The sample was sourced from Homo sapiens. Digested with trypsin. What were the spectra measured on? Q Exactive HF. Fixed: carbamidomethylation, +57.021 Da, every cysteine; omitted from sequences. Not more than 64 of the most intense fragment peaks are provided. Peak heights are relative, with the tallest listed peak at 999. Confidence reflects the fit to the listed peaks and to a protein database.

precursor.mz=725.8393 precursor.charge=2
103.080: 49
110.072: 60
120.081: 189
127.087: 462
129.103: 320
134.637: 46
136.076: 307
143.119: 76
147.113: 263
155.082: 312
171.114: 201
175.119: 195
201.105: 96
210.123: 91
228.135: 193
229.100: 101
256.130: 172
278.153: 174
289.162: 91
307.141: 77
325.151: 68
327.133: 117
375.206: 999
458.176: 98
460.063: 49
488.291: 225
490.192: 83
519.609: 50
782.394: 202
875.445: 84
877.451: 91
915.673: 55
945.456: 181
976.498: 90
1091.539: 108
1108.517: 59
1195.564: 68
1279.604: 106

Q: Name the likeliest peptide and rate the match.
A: GPTSYYYMLPMK
ID confidence: 0.99

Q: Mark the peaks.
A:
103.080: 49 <?>
110.072: 60 <?>
120.081: 189 <?>
127.087: 462 <a2+>
129.103: 320 <y1-H2O+>
134.637: 46 <?>
136.076: 307 <imm(Y)>
143.119: 76 <?>
147.113: 263 <y1+>
155.082: 312 <b2+>
171.114: 201 <?>
175.119: 195 <?>
201.105: 96 <PM-CO internal>
210.123: 91 <?>
228.135: 193 <a3+>
229.100: 101 <PM internal>
256.130: 172 <b3+>
278.153: 174 <y2+>
289.162: 91 <?>
307.141: 77 <?>
325.151: 68 <b4-H2O+>
327.133: 117 <YY internal>
375.206: 999 <y3+>
458.176: 98 <YYM internal>
460.063: 49 <?>
488.291: 225 <y4+>
490.192: 83 <?>
519.609: 50 <?>
782.394: 202 <y6+>
875.445: 84 <?>
877.451: 91 <?>
915.673: 55 <?>
945.456: 181 <y7+>
976.498: 90 <?>
1091.539: 108 <?>
1108.517: 59 <y8+>
1195.564: 68 <y9+>
1279.604: 106 <?>